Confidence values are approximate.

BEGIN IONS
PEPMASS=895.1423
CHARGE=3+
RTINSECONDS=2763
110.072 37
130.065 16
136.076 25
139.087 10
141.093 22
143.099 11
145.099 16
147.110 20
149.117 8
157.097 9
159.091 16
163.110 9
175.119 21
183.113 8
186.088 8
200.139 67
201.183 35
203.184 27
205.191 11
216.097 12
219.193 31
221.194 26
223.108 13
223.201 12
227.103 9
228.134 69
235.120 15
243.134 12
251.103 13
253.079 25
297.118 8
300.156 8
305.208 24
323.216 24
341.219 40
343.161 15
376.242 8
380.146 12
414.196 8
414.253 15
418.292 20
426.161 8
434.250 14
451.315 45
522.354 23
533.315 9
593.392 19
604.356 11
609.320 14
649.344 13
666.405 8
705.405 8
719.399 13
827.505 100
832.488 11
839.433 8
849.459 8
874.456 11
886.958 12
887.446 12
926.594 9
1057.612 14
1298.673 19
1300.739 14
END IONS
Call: NLIEGQSDAGGLDIGSVMVPHAAK[iTRAQ8plex], 0.90
Calculated monoisotopic mass: 2682.3954 Da | Measured neutral mass: 2682.405 Da
Assignments: 451.32 [y1] | 522.35 [y2] | 593.39 [y3] | 827.51 [y5] | 414.25 [y5++] | 1057.61 [y7] | 1300.74 [y10] | 228.13 [b2] | 341.22 [b3] | 200.14 [a2] | 186.09 [internal-AGG] | 300.16 [internal-IEG] | 343.16 [internal-GGLD] | 110.07 [H immonium]

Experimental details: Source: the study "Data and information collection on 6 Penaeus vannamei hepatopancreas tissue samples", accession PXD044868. Sample: Penaeus vannamei. Conditions of this sample: material: hepatopancreas; treatment: white spot syndrome virus infection; time: 12 h post infection. The digestion used trypsin. Instrument: Q Exactive HF.